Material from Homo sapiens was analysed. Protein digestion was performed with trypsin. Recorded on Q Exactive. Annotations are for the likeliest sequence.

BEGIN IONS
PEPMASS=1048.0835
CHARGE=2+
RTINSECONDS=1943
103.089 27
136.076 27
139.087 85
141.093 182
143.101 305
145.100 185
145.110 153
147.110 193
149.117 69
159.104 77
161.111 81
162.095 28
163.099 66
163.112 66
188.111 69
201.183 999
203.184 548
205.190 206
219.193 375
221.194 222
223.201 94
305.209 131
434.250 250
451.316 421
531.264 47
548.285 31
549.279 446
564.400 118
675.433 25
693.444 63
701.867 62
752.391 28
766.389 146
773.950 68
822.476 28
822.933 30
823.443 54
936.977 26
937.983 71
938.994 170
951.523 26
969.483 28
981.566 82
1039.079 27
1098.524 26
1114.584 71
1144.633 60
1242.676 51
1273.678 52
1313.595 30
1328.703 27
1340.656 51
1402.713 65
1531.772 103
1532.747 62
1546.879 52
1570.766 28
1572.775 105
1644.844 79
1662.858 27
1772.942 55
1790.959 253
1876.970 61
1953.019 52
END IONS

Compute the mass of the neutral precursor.
In daltons, 2094.152, from (m/z − 1.00728) × 2.

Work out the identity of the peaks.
[(451.316, "y1"), (564.400, "y2"), (693.444, "y3"), (822.476, "y4"), (951.523, "y5"), (1114.584, "y6"), (1546.879, "y7"), (773.950, "y7 2+"), (434.250, "b1"), (549.279, "b2"), (981.566, "b3"), (1144.633, "b4"), (1273.678, "b5"), (1402.713, "b6"), (701.867, "b6 2+"), (1531.772, "b7"), (766.389, "b7 2+"), (1644.844, "b8"), (822.933, "b8 2+"), (675.433, "y3-H2O"), (531.264, "b2-H2O"), (1039.079, "precursor-H2O 2+"), (136.076, "imm Y"), (305.209, "cleaved tag")]

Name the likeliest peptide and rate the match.
* (itraq8)-EDK(itraq8)YEEEIK(itraq8) (confidence 99%)

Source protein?
Tropomyosin beta chain (TPM2, P07951), residues 218 to 226 (shared; other genes: 2).

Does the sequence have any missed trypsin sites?
1, C-terminal to K3.

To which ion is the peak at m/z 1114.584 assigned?
For m/z 1114.584, the assignment is y6: the last 6 residues (YEEEIK), charge 1+.

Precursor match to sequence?
The calculated value is m/z 1048.0879, and the resulting error is -4.2 ppm.